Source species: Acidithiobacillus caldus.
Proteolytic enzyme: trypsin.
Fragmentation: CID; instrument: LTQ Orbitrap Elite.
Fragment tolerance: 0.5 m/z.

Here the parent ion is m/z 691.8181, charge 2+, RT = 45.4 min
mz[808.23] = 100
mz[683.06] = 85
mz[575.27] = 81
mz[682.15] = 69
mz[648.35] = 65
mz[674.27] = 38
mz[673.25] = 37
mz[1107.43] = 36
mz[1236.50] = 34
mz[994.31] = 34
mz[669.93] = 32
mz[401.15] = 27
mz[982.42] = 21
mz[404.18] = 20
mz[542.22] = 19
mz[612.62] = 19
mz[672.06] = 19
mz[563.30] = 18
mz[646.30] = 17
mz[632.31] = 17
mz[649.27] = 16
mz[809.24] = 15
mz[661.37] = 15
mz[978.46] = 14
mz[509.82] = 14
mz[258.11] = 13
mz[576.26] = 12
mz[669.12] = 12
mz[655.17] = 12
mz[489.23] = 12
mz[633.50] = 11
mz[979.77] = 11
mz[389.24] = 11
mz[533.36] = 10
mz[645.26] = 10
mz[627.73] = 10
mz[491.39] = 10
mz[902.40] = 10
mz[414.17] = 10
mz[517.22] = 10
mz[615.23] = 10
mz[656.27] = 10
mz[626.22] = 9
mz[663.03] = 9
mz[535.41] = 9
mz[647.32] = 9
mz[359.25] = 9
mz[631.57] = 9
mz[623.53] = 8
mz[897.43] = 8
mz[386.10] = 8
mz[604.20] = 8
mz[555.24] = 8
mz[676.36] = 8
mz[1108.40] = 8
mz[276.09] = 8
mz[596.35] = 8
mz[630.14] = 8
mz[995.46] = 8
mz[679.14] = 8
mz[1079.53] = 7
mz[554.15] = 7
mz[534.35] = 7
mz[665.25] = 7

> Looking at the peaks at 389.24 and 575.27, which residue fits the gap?
The distance between the peaks is 186.03, which fits the residue mass of tryptophan (W), 186.08.

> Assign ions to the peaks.
276.09 (y2), 389.24 (y3), 575.27 (y4), 982.42 (y7), 401.15 (b3), 808.23 (b6), 994.31 (b7), 1107.43 (b8), 554.15 (b8^2+), 1236.50 (b9), 673.25 (y5-NH3), 676.36 (b5-NH3), 665.25 (a5), 258.11 (a2 or y2-H2O), 683.06 (prec-H2O^2+), 576.26 (y4 isotope), 809.24 (b6 isotope), 995.46 (b7 isotope), 1108.40 (b8 isotope)

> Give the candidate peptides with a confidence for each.
#1 REDYEDWLEK	99%

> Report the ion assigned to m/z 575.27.
m/z 575.27 represents y4, namely the last 4 residues (WLEK), charge 1+.